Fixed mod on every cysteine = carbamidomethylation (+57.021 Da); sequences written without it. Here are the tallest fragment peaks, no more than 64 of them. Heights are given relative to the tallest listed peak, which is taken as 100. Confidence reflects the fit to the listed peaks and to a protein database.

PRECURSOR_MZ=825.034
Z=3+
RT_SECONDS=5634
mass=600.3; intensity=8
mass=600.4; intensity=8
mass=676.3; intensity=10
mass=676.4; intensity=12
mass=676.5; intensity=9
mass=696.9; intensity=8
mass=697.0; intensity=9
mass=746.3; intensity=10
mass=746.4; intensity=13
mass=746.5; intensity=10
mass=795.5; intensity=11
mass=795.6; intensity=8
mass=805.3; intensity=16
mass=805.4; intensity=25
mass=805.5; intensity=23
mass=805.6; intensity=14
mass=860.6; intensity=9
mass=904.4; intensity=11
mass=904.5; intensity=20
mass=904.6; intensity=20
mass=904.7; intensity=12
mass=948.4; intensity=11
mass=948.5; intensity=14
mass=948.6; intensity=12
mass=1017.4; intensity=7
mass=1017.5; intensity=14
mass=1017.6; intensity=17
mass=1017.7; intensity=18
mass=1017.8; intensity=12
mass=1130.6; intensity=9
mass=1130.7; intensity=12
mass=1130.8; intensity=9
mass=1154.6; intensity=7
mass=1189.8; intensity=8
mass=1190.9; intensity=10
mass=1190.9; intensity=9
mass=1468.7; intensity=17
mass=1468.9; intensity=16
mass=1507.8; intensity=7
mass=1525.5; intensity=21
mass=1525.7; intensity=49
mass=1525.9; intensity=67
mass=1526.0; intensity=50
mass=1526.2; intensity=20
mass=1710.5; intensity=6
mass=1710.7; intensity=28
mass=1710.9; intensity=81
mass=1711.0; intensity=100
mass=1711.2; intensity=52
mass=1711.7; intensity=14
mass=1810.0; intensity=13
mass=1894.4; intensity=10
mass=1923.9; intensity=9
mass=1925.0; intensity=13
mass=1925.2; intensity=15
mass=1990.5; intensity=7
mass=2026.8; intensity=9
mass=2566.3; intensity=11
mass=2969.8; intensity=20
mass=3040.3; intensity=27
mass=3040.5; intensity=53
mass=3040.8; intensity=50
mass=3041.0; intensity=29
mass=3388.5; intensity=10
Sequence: TNFWDVGQGPCGPNTEIFYDR, 0.90
Mods: only the fixed ones; Monoisotopic mass: 2472.0805 Da; Share of listed intensity explained: 21%; Cleavages seen: 7 of 20; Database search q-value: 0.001; Neutral mass: 2472.080 Da; Order not fixed by the main ion series: T1-W4, G7-Q8, P10-G12, P13-I17, F18-R21
Identified fragments: y15 at 1711.0; y13 at 1525.9; y12 at 1468.7; y17 at 1925.2; b8 at 948.5; y16 at 1810.0; b6-17 at 746.4; y4 at 600.3; y9 at 1154.6; y13-18 at 1507.8

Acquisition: Species listed for the study: Mycoplasmoides genitalium G37 and Mycoplasma mycoides subsp. capri str. GM12. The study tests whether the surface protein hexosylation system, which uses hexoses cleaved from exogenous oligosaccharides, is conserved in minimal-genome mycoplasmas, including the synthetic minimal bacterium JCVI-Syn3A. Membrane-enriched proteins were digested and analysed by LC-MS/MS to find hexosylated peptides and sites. Recorded for this sample: strain: JCVI-Syn3A; material: membrane-enriched cell fraction; genotype: synthetic minimal genome; medium: SP4 medium with 3 mg/mL maltose; time: stationary phase; extract: trypsin/Lys-C digest, C18 cleanup. The proteins underwent trypsin digestion. Mass spectrometer used: LTQ Orbitrap Velos Pro. Low-resolution MS/MS; allow 0.5 m/z on fragment masses.